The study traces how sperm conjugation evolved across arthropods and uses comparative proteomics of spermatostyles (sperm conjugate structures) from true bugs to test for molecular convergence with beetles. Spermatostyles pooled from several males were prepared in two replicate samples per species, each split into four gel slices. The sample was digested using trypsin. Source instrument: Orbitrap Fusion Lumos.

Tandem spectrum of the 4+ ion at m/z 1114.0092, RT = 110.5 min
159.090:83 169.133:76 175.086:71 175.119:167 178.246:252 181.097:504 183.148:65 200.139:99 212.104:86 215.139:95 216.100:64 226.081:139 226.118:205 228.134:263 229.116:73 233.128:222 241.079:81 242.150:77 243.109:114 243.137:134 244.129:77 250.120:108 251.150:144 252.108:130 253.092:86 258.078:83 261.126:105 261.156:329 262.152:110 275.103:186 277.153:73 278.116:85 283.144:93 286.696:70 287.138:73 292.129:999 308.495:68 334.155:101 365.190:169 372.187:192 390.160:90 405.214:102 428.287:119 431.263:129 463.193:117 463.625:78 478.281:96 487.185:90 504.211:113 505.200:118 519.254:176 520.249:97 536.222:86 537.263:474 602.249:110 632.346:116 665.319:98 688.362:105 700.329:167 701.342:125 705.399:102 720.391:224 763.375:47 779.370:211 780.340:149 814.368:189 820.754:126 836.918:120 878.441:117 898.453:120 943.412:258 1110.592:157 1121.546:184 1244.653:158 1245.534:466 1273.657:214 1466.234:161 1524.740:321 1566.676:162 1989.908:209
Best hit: YQINILHNLYHDFWYSKPDPYENQESSQENYFENK [strong]
PTMs: none | Precursor error: +0.9 ppm | Intensity explained: 36% | Bonds covered: 11 of 34 | From protein: Uncharacterized protein (g.25370, A0A1B6FE22) | Position in protein: 153-187 | Precursor neutral mass: 4452.008 Da | Order taken from the database: Y1-Q2, L6-D12, F13-E25, S26-Q28, F32-E33, N34-K35
Ion assignments:
159.090: immonium W
244.129: y2-NH3
261.156: y2
275.103: b2-NH3
292.129: b2
365.190: internal LHN
372.187: y3-H2O
405.214: b3
504.211: internal PYEN
519.254: b4
520.249: y4-NH3
537.263: y4
632.346: b5
700.329: y5
814.368: y6
943.412: y7
1245.534: y10
1524.740: b12